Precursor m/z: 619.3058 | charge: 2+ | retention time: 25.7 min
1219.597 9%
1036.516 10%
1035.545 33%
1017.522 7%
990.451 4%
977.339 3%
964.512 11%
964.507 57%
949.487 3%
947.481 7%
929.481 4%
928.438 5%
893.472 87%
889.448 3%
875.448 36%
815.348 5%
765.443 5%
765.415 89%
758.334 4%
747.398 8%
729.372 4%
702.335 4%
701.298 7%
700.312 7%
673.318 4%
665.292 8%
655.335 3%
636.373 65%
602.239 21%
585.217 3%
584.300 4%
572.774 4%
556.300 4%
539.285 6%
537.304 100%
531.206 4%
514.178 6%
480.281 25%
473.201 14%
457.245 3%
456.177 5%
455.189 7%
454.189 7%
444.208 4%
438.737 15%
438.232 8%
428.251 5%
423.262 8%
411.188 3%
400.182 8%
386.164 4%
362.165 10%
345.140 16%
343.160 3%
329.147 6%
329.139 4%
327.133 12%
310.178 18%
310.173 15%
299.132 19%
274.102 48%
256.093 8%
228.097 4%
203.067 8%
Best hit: SDAAQEVGGIYK
Estimated confidence: 0.99
Elemental formula: C53H84N14O20
Monoisotopic mass: 1236.5986 Da
Precursor error: -1.3 ppm
Protein: SH3 domain protein (CCNA_03169, A0A0H3CAX6)
Protein positions: 101-112
Protein's organism: Caulobacter vibrioides
Precursor neutral mass: 1236.597 Da
Stretches of unproven order: S1-D2, Y11-K12
Ions assigned:
1219.597 9% ?
1036.516 10% ?
1035.545 33% y10
1017.522 7% y10-18
990.451 4% ?
977.339 3% ?
964.512 11% y9
964.507 57% ?
949.487 3% ?
947.481 7% y9-17
929.481 4% ?
928.438 5% b10
893.472 87% y8
889.448 3% ?
875.448 36% y8-18
815.348 5% b9
765.443 5% ?
765.415 89% y7
758.334 4% b8
747.398 8% y7-18
729.372 4% ?
702.335 4% ?
701.298 7% b7
700.312 7% ?
673.318 4% a7
665.292 8% ?
655.335 3% ?
636.373 65% y6
602.239 21% b6
585.217 3% b6-17
584.300 4% ?
572.774 4% ?
556.300 4% ?
539.285 6% ?
537.304 100% y5
531.206 4% ?
514.178 6% ?
480.281 25% y4
473.201 14% b5
457.245 3% ?
456.177 5% b5-17
455.189 7% b5-18
454.189 7% ?
444.208 4% ?
438.737 15% ?
438.232 8% y8-18^2
428.251 5% ?
423.262 8% y3
411.188 3% ?
400.182 8% internal AAQE
386.164 4% ?
362.165 10% ?
345.140 16% b4
343.160 3% internal EVGG
329.147 6% internal AQE
329.139 4% ?
327.133 12% b4-18
310.178 18% y2
310.173 15% ?
299.132 19% ?
274.102 48% b3
256.093 8% b3-18
228.097 4% ?
203.067 8% b2

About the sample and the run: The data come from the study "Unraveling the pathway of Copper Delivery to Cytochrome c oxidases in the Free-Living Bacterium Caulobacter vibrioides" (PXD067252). This one is from Caulobacter vibrioides NA1000. Recorded for this sample: strain: NA1000; material: whole cells. The peptides result from digestion with trypsin. Which instrument? timsTOF Pro.